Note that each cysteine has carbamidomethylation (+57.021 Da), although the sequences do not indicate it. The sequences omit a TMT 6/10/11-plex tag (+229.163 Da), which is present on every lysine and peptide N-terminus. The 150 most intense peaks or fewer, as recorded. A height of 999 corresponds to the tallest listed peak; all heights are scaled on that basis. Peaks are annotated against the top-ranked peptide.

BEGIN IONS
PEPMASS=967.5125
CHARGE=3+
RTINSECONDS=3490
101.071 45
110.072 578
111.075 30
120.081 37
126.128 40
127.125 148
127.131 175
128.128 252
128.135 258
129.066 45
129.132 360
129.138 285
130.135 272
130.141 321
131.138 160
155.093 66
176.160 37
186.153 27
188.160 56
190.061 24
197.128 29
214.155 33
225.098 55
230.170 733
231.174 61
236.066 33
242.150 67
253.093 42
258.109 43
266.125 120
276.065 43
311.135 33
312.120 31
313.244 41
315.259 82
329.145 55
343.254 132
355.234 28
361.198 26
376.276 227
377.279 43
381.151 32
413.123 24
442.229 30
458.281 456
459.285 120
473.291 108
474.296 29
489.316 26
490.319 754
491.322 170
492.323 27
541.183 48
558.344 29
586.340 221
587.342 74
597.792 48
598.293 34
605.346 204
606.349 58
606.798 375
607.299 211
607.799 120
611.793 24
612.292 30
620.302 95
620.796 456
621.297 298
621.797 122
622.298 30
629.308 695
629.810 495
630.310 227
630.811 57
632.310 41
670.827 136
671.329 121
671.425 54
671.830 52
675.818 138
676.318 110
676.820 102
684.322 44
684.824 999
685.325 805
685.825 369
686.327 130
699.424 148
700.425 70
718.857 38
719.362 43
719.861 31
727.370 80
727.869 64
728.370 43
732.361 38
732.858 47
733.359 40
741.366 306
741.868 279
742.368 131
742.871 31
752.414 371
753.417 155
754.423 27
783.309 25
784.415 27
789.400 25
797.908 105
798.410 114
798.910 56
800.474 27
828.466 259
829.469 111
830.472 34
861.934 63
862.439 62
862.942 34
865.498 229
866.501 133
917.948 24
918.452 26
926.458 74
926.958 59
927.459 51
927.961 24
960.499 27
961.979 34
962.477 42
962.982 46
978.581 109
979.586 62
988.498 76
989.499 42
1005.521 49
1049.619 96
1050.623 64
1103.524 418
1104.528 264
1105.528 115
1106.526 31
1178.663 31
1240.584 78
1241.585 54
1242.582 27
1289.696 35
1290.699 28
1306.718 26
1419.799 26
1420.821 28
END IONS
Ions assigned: y1 376.276, y2 490.319, y3 605.346, y4 752.414, y5 865.498, y6 978.581, y7 1049.619, y8 1178.663, y9 1306.718, y10 1419.799, b1 343.254, b2 458.281, b3 586.340, b4 699.424, b5 828.466, b6 988.498, b7 1103.524, b8 1240.584, b8^2+ 620.796, b9^2+ 684.824, b10^2+ 741.366, b11^2+ 797.908, b12^2+ 861.934, b13^2+ 926.458, b14^2+ 961.979, y2-17 473.291, y9-17 1289.696, b8-18^2+ 611.793, b9-18^2+ 675.818, b10-18^2+ 732.361, b10-17^2+ 732.858, b11-17^2+ 789.400, b13-17^2+ 917.948, a1 315.259, a3 558.344, a4 671.425, a5 800.474, a6 960.499, internal QL-28 214.155, internal DH-28 225.098, internal QL 242.150, internal DH 253.093, internal QE 258.109, internal HQ 266.125, internal CD 276.065, internal QEA-18 311.135, internal QEA 329.145, internal QLI 355.234, internal DHQ 381.151, internal CDH 413.123, internal IQEA 442.229, internal CDHQ 541.183, imm Q 101.071, imm H 110.072, imm F 120.081, tag ion 230.170, tag reporter 126.128, tag reporter 127.125, tag reporter 127.131, tag reporter 128.128, tag reporter 128.135, tag reporter 129.132, tag reporter 129.138, tag reporter 130.135, tag reporter 130.141, tag reporter 131.138, imm H isotope 111.075, tag ion isotope 231.174, y1 isotope 377.279, b2 isotope 459.285, y2-17 isotope 474.296, y2 isotope 491.322, y2 2nd isotope 492.323, b3 isotope 587.342, y3 isotope 606.349, b8-18^2+ isotope 612.292, b8^2+ isotope 621.297, b8^2+ 2nd isotope 621.797, b8^2+ 3rd isotope 622.298, b9-18^2+ isotope 676.318, b9-18^2+ 2nd isotope 676.820, b9^2+ isotope 685.325, b9^2+ 2nd isotope 685.825, b9^2+ 3rd isotope 686.327, b4 isotope 700.425, b10-17^2+ isotope 733.359, b10^2+ isotope 741.868, b10^2+ 2nd isotope 742.368, b10^2+ 3rd isotope 742.871, y4 isotope 753.417, y4 2nd isotope 754.423, b11^2+ isotope 798.410, b11^2+ 2nd isotope 798.910, b5 isotope 829.469, b5 2nd isotope 830.472, b12^2+ isotope 862.439, b12^2+ 2nd isotope 862.942, y5 isotope 866.501, b13-17^2+ isotope 918.452, b13^2+ isotope 926.958, b13^2+ 2nd isotope 927.459, b13^2+ 3rd isotope 927.961, b14^2+ isotope 962.477, b14^2+ 2nd isotope 962.982, y6 isotope 979.586, b6 isotope 989.499, y7 isotope 1050.623, b7 isotope 1104.528, b7 2nd isotope 1105.528, b7 3rd isotope 1106.526, b8 isotope 1241.585, b8 2nd isotope 1242.582, y9-17 isotope 1290.699
Putative peptide: IDQLECDHQLIQEALIFDNK (0.99)
Elemental formula: C122[13C]8H208N30[15N]2O40S
Monoisotopic mass: 2899.5155 Da
Mass error: +0.0 ppm
Explained intensity: 81%
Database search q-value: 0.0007
Protein match: Alpha-actinin-1 (Actn1, Q7TPR4)
Protein positions: 685-704
Precursor neutral mass: 2899.516 Da
Order not fixed by the main ion series: none

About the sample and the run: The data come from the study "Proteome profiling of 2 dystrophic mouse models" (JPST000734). The biological material was derived from Mus musculus. Recorded for this sample: strain: C57BL/6 background; material: tibialis anterior muscle; health: mixed: healthy and Duchenne muscular dystrophy models; time: 16 weeks of age; multiplexed genotypes: wild type, mdx, mdx52 (3 mice each); fraction: IEF fraction 20. The proteins were cleaved with trypsin. Fragmentation was carried out by HCD, with Q Exactive as the instrument.